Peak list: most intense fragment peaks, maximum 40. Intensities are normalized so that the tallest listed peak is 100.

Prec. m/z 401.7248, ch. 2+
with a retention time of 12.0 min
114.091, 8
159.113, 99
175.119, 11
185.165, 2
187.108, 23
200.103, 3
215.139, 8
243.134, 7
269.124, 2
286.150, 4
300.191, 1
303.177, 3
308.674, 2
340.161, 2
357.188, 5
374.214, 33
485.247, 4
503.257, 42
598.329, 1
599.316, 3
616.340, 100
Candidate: SVLEAQR (99%)
Mods: none
Formula: C33H59N11O12
Calculated mass: 801.4345 Da
Backbone bonds with an ion: 5 of 6
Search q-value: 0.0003
Protein match: Toll-interacting protein (TOLLIP, Q9H0E2)
Position in protein: 251-257
Precursor neutral mass: 801.435 Da
Order not shown by the fragments: S1-V2
Explained peaks: y1 at 175.119; y2 at 303.177; y3 at 374.214; y4 at 503.257; y5 at 616.340; y5(2+) at 308.674; b2 at 187.108; b3 at 300.191; y2-NH3 at 286.150; y3-NH3 at 357.188; y4-H2O at 485.247; y5-H2O at 598.329; y5-NH3 at 599.316; a2 at 159.113; internal AQ at 200.103; internal LE-CO at 215.139; internal LE at 243.134

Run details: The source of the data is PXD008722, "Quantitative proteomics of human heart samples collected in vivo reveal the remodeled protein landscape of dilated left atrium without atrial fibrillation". The biological source of the sample is Homo sapiens. Recorded for this sample: material: right atrium biopsy; clinical group: mitral valve regurgitation; fraction: 1. enzyme=trypsin. Instrument: Q Exactive, HCD.